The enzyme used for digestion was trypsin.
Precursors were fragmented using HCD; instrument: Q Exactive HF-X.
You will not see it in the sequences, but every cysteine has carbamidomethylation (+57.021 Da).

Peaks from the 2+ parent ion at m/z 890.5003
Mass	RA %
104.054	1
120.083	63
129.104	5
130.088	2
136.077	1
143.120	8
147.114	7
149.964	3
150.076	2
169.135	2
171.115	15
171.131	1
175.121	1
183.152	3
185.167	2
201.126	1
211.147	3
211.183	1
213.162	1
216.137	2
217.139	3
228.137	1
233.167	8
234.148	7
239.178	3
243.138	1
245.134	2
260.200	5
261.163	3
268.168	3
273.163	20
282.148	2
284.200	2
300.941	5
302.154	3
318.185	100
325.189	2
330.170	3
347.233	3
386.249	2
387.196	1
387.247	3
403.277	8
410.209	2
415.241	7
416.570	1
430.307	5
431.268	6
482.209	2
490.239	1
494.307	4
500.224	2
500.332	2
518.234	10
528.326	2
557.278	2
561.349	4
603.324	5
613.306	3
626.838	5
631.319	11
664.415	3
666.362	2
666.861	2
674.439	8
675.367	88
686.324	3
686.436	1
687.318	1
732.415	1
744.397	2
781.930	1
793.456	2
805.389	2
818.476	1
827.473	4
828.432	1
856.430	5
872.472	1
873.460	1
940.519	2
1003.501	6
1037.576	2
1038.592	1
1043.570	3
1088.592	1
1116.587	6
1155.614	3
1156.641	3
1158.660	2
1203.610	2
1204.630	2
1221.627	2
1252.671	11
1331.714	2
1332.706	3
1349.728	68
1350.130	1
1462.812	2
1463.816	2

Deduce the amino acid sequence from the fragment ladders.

The precursor ion at m/z 890.5003 carries charge 2+, so its neutral mass is 1778.986 Da.

Reading from the C-terminal end, the y series starts at water plus a proton (19.018):
y1 147.114: +128.096 = K
y2 234.148: +87.034 = S
y3 347.233: +113.085 = L/I
y4 494.307: +147.074 = F
y6 664.415: +170.108 = perhaps A + V, or G + L/I (order unknown)
y7 793.456: +129.041 = E
y8 940.519: +147.063 = F
y10 1155.614: +215.095 = perhaps N + T, or Q + S (order unknown)
y11 1252.671: +97.057 = P
y12 1349.728: +97.057 = P
y13 1462.812: +113.084 = L/I
From the last y ion to the intact peptide (MH+): 317.18 = an unassigned stretch

b series (read from the N-terminus; start 1.007, a proton):
b2 171.115: +170.108 = perhaps A + V, or G + L/I (order unknown)
b3 318.185: +147.070 = F
b4 431.268: +113.083 = L/I
b5 528.326: +97.058 = P
b 1116.587: +588.261 = an unassigned stretch

Reading, N- to C-terminus: {170.108}FLPP{215.095}FE{170.108}FLSK (unresolved stretches are given as masses). Leu and Ile weigh the same, so both are written L.

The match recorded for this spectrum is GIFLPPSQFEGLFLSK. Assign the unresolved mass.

GI accounts for the 170.108 gap (calc. 170.106).
SQ accounts for the 215.095 gap (calc. 215.091).
GL accounts for the 170.108 gap (calc. 170.106).
The whole peptide comes to 1778.961 Da, against 1778.986 measured.

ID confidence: 99%
Annotation: imm. F at 120.083, y1-H2O at 129.104, y1-NH3 at 130.088, a2 at 143.120, y1 at 147.114, b2 at 171.115, LP-CO internal at 183.152, LS internal at 201.126, LP internal at 211.147, y2-H2O at 216.137, IF-CO internal at 233.167, y2 at 234.148, IF internal at 261.163, PPS internal at 282.148, b3 at 318.185, y3 at 347.233, a4 at 403.277, PPSQ internal at 410.209, b4 at 431.268, y4 at 494.307, a5 at 500.332, b5 at 528.326, PPSQF internal at 557.278, y11++ at 626.838, y6 at 664.415, y12-H2O++ at 666.362, y12-NH3++ at 666.861, y12++ at 675.367, PPSQFE internal at 686.324, y7 at 793.456, y8 at 940.519, a10 at 1088.592, b10 at 1116.587, y10 at 1155.614, y11 at 1252.671, y12-H2O at 1331.714, y12-NH3 at 1332.706, y12 at 1349.728, y13 at 1462.812, y13 isotope at 1463.816